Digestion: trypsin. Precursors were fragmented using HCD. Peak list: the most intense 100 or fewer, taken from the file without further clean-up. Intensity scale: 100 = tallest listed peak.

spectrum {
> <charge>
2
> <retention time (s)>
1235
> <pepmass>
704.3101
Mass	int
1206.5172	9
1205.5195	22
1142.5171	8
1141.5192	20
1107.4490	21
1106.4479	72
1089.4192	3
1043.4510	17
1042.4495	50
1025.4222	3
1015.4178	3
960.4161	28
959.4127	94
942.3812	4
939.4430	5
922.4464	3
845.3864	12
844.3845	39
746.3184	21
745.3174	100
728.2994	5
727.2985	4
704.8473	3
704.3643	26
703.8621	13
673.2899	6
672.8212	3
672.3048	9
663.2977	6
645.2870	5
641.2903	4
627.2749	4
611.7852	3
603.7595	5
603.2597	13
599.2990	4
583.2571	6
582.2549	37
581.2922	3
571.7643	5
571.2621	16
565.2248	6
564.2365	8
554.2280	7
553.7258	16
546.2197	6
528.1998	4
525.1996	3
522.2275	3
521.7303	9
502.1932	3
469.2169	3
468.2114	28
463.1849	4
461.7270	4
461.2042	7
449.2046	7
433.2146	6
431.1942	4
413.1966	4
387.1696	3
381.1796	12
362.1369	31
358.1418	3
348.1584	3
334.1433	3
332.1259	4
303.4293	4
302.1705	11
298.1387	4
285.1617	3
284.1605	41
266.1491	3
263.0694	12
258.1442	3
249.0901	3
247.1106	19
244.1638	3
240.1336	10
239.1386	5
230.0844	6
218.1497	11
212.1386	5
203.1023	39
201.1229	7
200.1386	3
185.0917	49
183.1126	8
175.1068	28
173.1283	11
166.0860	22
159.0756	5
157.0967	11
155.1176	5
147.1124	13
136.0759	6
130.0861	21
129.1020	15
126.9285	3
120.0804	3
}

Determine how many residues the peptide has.
12 amino acid residues.

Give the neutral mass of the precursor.
It comes to 1406.606 Da, via (m/z − 1.00728) × 2.

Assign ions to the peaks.
147.1124 = y1 +K, 218.1497 = y2 +A, 381.1796 = y3 +M(diox), 468.2114 = y4 +S, 582.2549 = y5 +N, 745.3174 = y6 +Y, 844.3845 = y7 +V, 959.4127 = y8 +D, 1106.4479 = y9 +M(ox), 553.7258 = y9^2+, 1205.5195 = y10 +V, 603.2597 = y10^2+, 203.1023 = b2 +TT, 302.1705 = b3 +V, 449.2046 = b4 +M(ox), 564.2365 = b5 +D, 663.2977 = b6 +V, 129.1020 = y1-H2O, 130.0861 = y1-NH3, 200.1386 = y2-H2O, 201.1229 = y2-NH3, 565.2248 = y5-NH3, 942.3812 = y8-NH3, 1042.4495 = y9-CH4SO, 1089.4192 = y9-NH3, 521.7303 = y9-CH4SO^2+, 1141.5192 = y10-CH4SO, 571.2621 = y10-CH4SO^2+, 185.0917 = b2-H2O, 284.1605 = b3-H2O, 431.1942 = b4-H2O, 546.2197 = b5-H2O, 599.2990 = b6-CH4SO, 645.2870 = b6-H2O, 175.1068 = a2, 247.1106 = internal-VM(ox), 263.0694 = internal-M(ox)D, 348.1584 = internal-TVM(ox), 362.1369 = internal-VM(ox)D, 461.2042 = internal-VM(ox)DV, 463.1849 = internal-TVM(ox)D, 525.1996 = internal-M(ox)DVY, 136.0759 = imm. Y, 285.1617 = b3-H2O M+1, 469.2169 = y4 M+1, 522.2275 = y9-CH4SO^2+ M+1, 554.2280 = y9^2+ M+1, 571.7643 = y10-CH4SO^2+ M+1, 583.2571 = y5 M+1, 603.7595 = y10^2+ M+1, 746.3184 = y6 M+1, 845.3864 = y7 M+1, 960.4161 = y8 M+1, 1043.4510 = y9-CH4SO M+1, 1107.4490 = y9 M+1, 1142.5171 = y10-CH4SO M+1, 1206.5172 = y10 M+1

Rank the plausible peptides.
TTVM(ox)DVYNSM(diox)AK [0.90]

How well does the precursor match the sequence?
The calculated m/z is 704.3102, so the error is -0.1 ppm.